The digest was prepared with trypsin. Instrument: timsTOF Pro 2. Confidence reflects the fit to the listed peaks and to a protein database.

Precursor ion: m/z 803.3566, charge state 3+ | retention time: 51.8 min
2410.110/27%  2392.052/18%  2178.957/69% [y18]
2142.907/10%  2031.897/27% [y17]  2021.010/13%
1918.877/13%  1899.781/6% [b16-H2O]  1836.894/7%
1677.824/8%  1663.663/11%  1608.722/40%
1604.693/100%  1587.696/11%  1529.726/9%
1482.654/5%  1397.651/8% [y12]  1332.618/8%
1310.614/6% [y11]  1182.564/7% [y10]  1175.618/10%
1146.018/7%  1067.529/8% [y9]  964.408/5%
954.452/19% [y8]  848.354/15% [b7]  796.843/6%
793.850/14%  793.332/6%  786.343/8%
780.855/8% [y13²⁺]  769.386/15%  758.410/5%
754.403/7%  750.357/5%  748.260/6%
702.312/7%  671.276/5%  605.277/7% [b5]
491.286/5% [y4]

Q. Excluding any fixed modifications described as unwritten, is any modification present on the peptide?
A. No.

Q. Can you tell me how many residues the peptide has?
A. 20 residues in total.

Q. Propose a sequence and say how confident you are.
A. TQFNNNEYSQDLDAYNTKDK (prob. 0.99)

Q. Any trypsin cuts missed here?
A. 1, on the C-terminal side of K18.